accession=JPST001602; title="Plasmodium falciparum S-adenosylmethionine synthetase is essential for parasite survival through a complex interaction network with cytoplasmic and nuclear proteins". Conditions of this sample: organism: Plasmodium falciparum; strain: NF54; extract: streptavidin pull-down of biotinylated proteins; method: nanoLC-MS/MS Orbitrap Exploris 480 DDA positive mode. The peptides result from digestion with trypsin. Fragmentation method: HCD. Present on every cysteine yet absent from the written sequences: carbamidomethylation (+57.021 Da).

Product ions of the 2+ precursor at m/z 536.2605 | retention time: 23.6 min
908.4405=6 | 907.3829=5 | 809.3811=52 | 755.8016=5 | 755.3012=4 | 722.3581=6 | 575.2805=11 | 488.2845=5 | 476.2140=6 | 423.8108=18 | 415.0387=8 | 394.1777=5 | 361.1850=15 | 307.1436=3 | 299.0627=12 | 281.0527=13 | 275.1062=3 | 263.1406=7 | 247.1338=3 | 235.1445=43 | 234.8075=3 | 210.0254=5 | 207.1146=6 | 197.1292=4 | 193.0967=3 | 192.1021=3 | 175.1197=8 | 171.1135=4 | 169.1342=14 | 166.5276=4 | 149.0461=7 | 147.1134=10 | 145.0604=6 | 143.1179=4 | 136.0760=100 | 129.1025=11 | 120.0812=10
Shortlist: {"YVSFVDGER": "99%"}
Molecular formula: C48H70N12O16
Mass error: +3.0 ppm
Share of listed intensity explained: 60%
Cleavages seen: 6 of 8
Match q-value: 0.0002
Observed mass: 1070.506 Da
Peptide ends: one end was not made by the enzyme
Order taken from the database: Y1-V2, G7-E8
Annotated peaks:
175.12 → y1
361.19 → y3
476.21 → y4
575.28 → y5
722.36 → y6
809.38 → y7
263.14 → b2
235.14 → a2
120.08 → Imm-F
136.08 → Imm-Y